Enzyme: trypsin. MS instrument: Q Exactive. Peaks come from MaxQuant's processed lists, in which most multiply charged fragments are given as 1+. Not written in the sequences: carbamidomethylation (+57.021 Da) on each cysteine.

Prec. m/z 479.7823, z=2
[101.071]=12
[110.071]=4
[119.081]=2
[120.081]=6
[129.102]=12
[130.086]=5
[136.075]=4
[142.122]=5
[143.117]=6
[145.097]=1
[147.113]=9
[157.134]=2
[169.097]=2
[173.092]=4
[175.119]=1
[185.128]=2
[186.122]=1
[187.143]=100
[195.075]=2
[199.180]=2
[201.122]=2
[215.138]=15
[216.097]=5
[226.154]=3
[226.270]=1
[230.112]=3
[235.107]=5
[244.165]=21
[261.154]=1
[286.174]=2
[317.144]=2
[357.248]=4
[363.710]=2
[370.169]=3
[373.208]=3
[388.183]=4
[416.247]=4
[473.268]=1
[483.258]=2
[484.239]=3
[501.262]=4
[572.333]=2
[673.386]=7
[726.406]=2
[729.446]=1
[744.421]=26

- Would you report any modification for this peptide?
  The answer is no.

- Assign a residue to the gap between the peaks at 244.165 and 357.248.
  A difference of 113.083 is observed; it matches leucine or isoleucine (L/I), residue mass 113.084.

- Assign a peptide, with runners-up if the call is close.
  TLATSQLPK (confidence 0.99)

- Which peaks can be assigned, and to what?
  [(101.071, "immonium Q"), (129.102, "y1-H2O"), (130.086, "y1-NH3"), (145.097, "int. AT-CO"), (147.113, "y1"), (157.134, "int. LA-CO"), (173.092, "int. AT"), (185.128, "int. LA"), (187.143, "a2"), (215.138, "b2"), (216.097, "int. SQ"), (226.154, "y2-H2O"), (244.165, "y2"), (286.174, "b3"), (317.144, "int. TSQ"), (357.248, "y3"), (363.710, "y7-H2O++"), (373.208, "int. LATS"), (388.183, "int. ATSQ"), (572.333, "y5"), (673.386, "y6"), (726.406, "y7-H2O"), (744.421, "y7")]

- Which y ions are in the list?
  y1, y2, y3, y5, y6 and y7.

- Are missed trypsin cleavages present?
  No, none.

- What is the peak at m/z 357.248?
  Peak at m/z 357.248, assigned y3: the last 3 residues (LPK), charge 1+.

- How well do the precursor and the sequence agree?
  A theoretical m/z of 479.7820 puts the error at +0.6 ppm.